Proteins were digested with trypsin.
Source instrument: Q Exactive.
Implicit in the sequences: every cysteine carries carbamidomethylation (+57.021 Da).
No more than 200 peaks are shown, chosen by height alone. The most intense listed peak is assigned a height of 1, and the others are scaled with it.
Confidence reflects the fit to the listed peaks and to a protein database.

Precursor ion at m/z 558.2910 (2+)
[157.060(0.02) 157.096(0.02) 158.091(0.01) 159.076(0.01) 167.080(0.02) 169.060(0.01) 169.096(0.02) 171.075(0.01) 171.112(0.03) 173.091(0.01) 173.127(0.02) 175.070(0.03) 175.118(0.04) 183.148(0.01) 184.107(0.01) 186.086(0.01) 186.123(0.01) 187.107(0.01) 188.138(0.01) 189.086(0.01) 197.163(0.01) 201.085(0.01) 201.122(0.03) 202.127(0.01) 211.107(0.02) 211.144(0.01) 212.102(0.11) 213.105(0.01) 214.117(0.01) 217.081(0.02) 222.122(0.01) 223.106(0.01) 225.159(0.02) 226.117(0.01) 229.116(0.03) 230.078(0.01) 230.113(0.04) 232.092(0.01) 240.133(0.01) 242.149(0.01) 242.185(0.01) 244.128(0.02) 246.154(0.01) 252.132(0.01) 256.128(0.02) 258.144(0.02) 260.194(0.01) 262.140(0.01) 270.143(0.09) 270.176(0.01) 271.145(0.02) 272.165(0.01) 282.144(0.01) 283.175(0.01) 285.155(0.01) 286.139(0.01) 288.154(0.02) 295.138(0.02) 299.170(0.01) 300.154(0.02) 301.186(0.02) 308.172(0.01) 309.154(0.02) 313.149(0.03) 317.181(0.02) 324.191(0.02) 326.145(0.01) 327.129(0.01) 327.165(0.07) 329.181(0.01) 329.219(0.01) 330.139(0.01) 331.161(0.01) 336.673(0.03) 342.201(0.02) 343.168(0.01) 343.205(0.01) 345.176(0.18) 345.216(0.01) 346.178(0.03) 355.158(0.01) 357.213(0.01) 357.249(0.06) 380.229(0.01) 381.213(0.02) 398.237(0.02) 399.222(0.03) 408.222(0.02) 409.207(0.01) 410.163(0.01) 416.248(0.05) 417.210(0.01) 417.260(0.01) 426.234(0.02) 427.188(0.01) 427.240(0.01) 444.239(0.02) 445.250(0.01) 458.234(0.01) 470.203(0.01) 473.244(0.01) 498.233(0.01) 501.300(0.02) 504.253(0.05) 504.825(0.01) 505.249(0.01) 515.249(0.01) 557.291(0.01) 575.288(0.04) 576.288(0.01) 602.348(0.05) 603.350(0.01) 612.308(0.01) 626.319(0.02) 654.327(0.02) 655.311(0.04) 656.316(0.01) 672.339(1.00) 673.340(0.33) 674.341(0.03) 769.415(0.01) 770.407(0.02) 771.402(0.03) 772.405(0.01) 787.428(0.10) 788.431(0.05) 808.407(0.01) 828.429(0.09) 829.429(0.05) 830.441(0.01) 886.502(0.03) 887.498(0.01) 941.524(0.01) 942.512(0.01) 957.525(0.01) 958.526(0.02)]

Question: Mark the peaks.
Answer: 672.339 is y7, 673.340 is y7 M+1, 345.176 is b4, 828.429 is y9, 270.143 is b3-H2O, 327.165 is b4-H2O, 416.248 is a5, 829.429 is y9 M+1, 504.253 is y5, 655.311 is y7-NH3, 575.288 is y6, 175.118 is y1, 201.122 is internal SL, 771.402 is y8, 313.149 is internal PASG, 674.341 is y7 M+2, 336.673 is y7(2+), 171.112 is internal LG, 175.070 is b2, 346.178 is b4 M+1, 317.181 is a4, 258.144 is internal SLG, 288.154 is b3, 169.096 is internal PA, 426.234 is b5-H2O, 256.128 is internal PAS, 444.239 is b5, 271.145 is b3-H2O M+1, 654.327 is y7-H2O, 173.127 is internal SL-CO, 157.096 is internal GV, 157.060 is b2-H2O, 159.076 is internal AS, 158.091 is y1-NH3, 240.133 is internal SLG-H2O, 772.405 is y8 M+1, 330.139 is internal ASGN, 576.288 is y6 M+1, 186.086 is internal NA, 656.316 is y7-NH3 M+1, 246.154 is y2, 343.168 is y3-NH3, 427.240 is b5-H2O M+1, 357.213 is internal SLGV, 202.127 is internal SL M+1

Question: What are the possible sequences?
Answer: SSLGVPASGNAR
Probability correct: 0.99
Next best: none